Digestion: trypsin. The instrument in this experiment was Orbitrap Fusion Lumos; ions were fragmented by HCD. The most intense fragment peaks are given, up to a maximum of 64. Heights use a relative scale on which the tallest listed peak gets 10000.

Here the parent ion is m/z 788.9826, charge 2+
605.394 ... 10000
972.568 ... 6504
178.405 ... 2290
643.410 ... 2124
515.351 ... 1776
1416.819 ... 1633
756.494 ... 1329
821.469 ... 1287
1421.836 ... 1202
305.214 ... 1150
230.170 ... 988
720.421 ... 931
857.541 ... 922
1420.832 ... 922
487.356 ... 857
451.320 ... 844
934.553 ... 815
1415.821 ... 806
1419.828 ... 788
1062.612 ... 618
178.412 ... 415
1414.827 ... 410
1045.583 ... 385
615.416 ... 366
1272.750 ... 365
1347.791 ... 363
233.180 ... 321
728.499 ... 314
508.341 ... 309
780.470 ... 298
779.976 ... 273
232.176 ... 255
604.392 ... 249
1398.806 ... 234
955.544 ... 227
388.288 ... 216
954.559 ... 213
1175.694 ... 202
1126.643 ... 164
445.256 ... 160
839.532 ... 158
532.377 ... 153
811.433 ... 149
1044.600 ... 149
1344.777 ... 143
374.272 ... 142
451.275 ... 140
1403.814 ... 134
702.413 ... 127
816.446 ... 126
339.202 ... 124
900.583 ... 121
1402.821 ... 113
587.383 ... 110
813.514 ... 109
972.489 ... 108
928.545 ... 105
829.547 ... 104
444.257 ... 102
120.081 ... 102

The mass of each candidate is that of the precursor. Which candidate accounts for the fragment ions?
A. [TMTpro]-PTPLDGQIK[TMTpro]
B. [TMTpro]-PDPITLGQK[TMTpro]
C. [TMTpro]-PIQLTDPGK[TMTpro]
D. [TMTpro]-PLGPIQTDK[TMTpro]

The answer is C. The counts of b and y ions that match are 3 for A, 3 for B, 14 for C and 5 for D.

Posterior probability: 0.99
Interpreted peaks: 605.394 is y3, 972.568 is b6, 643.410 is b3, 515.351 is b2, 756.494 is b4, 821.469 is y5, 305.214 is tag ion, 720.421 is y4, 857.541 is b5, 487.356 is a2, 451.320 is y1, 934.553 is y6, 1062.612 is y7, 1045.583 is y7-NH3, 615.416 is a3, 728.499 is a4, 508.341 is y2, 780.470 is parent-NH3++, 779.976 is parent-H2O++, 955.544 is b6-NH3, 954.559 is b6-H2O, 1175.694 is y8, 1126.643 is b8, 839.532 is b5-H2O, 1044.600 is y7-H2O, 374.272 is a1, 702.413 is y4-H2O, 587.383 is y3-H2O, 829.547 is a5